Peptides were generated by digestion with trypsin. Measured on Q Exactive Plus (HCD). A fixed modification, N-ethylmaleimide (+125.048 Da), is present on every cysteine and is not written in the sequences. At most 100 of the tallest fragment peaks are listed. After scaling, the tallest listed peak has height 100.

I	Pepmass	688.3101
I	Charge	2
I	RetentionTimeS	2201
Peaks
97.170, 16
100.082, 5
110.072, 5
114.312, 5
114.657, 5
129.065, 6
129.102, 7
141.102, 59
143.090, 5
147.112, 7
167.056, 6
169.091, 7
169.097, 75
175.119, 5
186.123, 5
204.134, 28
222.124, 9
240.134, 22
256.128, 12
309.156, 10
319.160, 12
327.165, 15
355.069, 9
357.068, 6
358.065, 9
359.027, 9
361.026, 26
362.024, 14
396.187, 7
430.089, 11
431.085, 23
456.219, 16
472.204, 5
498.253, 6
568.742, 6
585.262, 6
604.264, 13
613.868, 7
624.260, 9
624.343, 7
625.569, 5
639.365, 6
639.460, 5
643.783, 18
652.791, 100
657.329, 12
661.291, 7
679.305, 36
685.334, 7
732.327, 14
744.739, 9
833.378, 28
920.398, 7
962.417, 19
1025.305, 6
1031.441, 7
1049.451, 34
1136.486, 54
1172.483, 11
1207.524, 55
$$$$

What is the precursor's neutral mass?
The neutral mass is 1374.606 Da, from (m/z − 1.00728) × 2.

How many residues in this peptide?
Its length is 13 residues.

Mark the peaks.
147.112 y1; 204.134 y2; 319.160 y3; 456.219 y4; 585.262 y5; 732.327 y6; 833.378 y7; 962.417 y8; 1049.451 y9; 1136.486 y10; 568.742 y10^2; 1207.524 y11; 604.264 y11^2; 652.791 y12^2; 169.097 b2; 240.134 b3; 327.165 b4; 920.398 b9; 1172.483 b11; 129.102 y1-18; 186.123 y2-18; 1031.441 y9-18; 643.783 y12-18^2; 222.124 b3-18; 309.156 b4-18; 396.187 b5-18; 141.102 a2; 679.305 precursor-18^2; 256.128 PAS internal; 472.204 PASSE internal; 110.072 imm H

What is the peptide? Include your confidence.
APASSETFEHDGK (confidence 0.99)

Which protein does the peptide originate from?
Protein argonaute-2 (AGO2, Q9VUQ5), residues 662 to 674; the same sequence is also encoded elsewhere (other genes: 1).

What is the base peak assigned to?
The annotation at m/z 652.791 is y12^2, which stands for the last 12 residues (PASSETFEHDGK), charge 2+.

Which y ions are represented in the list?
y1, y2, y3, y4, y5, y6, y7, y8, y9, y10, y11 and y12.